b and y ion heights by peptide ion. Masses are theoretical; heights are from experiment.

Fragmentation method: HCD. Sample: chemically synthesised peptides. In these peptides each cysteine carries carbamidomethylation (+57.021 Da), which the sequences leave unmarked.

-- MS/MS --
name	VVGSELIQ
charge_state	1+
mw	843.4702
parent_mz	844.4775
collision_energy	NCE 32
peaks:
147.08 : 63 "y1"
199.14 : 33 "b2"
256.17 : 19 "b3"
260.16 : 59 "y2"
343.20 : 17 "b4"
373.24 : 6 "y3"
472.24 : 46 "b5"
502.29 : 9 "y4"
585.32 : 100 "b6"
698.41 : 20 "b7"

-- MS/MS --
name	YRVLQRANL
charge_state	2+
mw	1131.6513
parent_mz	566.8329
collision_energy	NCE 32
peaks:
132.10 : 8 "y1"
246.14 : 14 "y2"
320.17 : 31 "b2"
408.75 : 55 "b6^2"
419.24 : 9 "b3"
444.26 : 10 "b7^2"
473.28 : 9 "y4"
485.30 : 7 "y8^2"
501.29 : 29 "b8^2"
532.32 : 23 "b4"
601.34 : 32 "y5"
660.38 : 22 "b5"
714.43 : 61 "y6"
813.49 : 100 "y7"

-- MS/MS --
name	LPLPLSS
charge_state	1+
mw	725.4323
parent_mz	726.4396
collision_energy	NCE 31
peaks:
193.08 : 5 "y2"
211.14 : 77 "b2"
306.17 : 5 "y3"
324.23 : 16 "b3"
403.22 : 100 "y4"
421.28 : 13 "b4"
516.30 : 7 "y5"
534.36 : 7 "b5"
613.36 : 8 "y6"
621.40 : 3 "b6"

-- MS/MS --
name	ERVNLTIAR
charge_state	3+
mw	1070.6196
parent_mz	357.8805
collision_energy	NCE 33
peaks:
175.12 : 71 "y1"
180.12 : 1 "y3^2"
246.16 : 57 "y2"
286.15 : 20 "b2"
359.24 : 90 "y3"
385.22 : 12 "b3"
460.29 : 57 "y4"
499.26 : 100 "b4"
573.37 : 3 "y5"
612.35 : 16 "b5"
713.39 : 4 "b6"

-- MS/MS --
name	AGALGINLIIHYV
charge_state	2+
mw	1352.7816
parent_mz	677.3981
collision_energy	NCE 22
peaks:
118.09 : 1 "y1"
129.07 : 2 "b2"
200.10 : 32 "b3"
281.15 : 17 "y2"
313.19 : 36 "b4"
370.21 : 27 "b5"
418.21 : 37 "y3"
483.29 : 37 "b6"
531.29 : 30 "y4"
537.33 : 21 "b11^2"
577.85 : 37 "y10^2"
597.34 : 8 "b7"
613.37 : 14 "y11^2"
618.86 : 16 "b12^2"
641.88 : 3 "y12^2"
644.38 : 50 "y5"
710.42 : 23 "b8"
757.46 : 20 "y6"
823.50 : 19 "b9"
871.50 : 71 "y7"
936.59 : 16 "b10"
984.59 : 21 "y8"
1041.61 : 100 "y9"
1073.65 : 16 "b11"
1154.69 : 11 "y10"

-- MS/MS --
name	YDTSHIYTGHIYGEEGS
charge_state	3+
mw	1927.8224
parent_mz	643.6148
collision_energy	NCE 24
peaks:
106.05 : 58 "y1"
163.07 : 59 "y2"
279.10 : 11 "b2"
292.11 : 6 "y3"
380.15 : 2 "b3"
588.26 : 34 "b10^2"
604.24 : 7 "b5"
644.80 : 29 "b11^2"
717.32 : 10 "b6"
726.33 : 22 "b12^2"
754.84 : 16 "b13^2"
819.37 : 90 "b14^2"
825.87 : 4 "y15^2"
880.38 : 4 "b7"
883.39 : 3 "y16^2"
883.89 : 100 "b15^2"
912.40 : 59 "b16^2"
981.43 : 2 "b8"
1038.45 : 2 "b9"
1175.51 : 4 "b10"
1288.60 : 7 "b11"

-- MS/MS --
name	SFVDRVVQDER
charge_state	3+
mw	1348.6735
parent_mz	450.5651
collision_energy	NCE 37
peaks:
175.12 : 26 "y1"
235.11 : 10 "b2"
304.16 : 100 "y2"
419.19 : 4 "y3"
451.25 : 16 "y7^2"
508.76 : 12 "y8^2"
547.25 : 8 "y4"
558.29 : 40 "y9^2"
605.30 : 5 "b5"
631.83 : 4 "y10^2"
646.32 : 10 "y5"
704.37 : 1 "b6"
745.38 : 8 "y6"

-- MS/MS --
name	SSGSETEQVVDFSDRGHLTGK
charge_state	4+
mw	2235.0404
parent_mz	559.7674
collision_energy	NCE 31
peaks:
147.11 : 15 "y1"
175.07 : 23 "b2"
204.13 : 14 "y2"
305.18 : 23 "y3"
319.12 : 3 "b4"
418.27 : 7 "y4"
444.56 : 7 "y12^3"
448.17 : 4 "b5"
485.76 : 10 "y9^2"
549.22 : 3 "b6"
559.29 : 53 "y10^2"
616.80 : 80 "y11^2"
666.34 : 100 "y12^2"
678.26 : 3 "b7"
715.87 : 61 "y13^2"
768.45 : 5 "y7"
779.90 : 22 "y14^2"
806.32 : 13 "b8"
844.42 : 14 "y15^2"
894.95 : 13 "y16^2"
905.38 : 3 "b9"
1232.60 : 4 "y11"

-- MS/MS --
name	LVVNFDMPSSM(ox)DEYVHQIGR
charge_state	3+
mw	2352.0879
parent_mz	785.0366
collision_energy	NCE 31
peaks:
175.12 : 10 "y1"
213.16 : 68 "b2"
232.14 : 22 "y2"
305.67 : 3 "y5^2"
312.23 : 6 "b3"
345.22 : 15 "y3"
355.21 : 3 "y6^2"
426.27 : 3 "b4"
473.28 : 24 "y4"
573.34 : 2 "b5"
610.34 : 46 "y5"
675.81 : 15 "y11^2"
688.37 : 4 "b6"
709.41 : 17 "y6"
719.33 : 7 "y12^2"
767.85 : 100 "y13^2"
833.37 : 23 "y14^2"
872.47 : 14 "y7"
890.89 : 9 "y15^2"
964.42 : 9 "y16^2"
1001.52 : 18 "y8"
1021.44 : 7 "y17^2"
1070.97 : 4 "y18^2"
1120.51 : 2 "y19^2"
1263.58 : 6 "y10"
1350.61 : 5 "y11"
1437.64 : 6 "y12"
1534.70 : 19 "y13"

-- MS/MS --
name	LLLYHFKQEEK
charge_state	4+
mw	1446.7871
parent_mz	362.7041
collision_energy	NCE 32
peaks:
147.11 : 71 "y1"
227.18 : 22 "b2"
276.16 : 17 "y2"
315.83 : 4 "y7^3"
405.20 : 11 "y3"
473.24 : 100 "y7^2"
533.26 : 24 "y4"
554.77 : 42 "y8^2"
611.32 : 25 "y9^2"
661.35 : 31 "y5"
808.42 : 79 "y6"
945.48 : 16 "y7"

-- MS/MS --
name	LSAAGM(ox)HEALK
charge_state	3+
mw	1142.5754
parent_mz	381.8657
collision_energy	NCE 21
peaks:
147.11 : 6 "y1"
201.12 : 12 "b2"
260.20 : 2 "y2"
331.23 : 2 "y3"
401.20 : 11 "y7^2"
436.72 : 29 "y8^2"
460.28 : 2 "y4"
472.24 : 59 "y9^2"
515.75 : 100 "y10^2"
597.34 : 3 "y5"
801.39 : 6 "y7"
872.43 : 4 "y8"
884.39 : 3 "b9"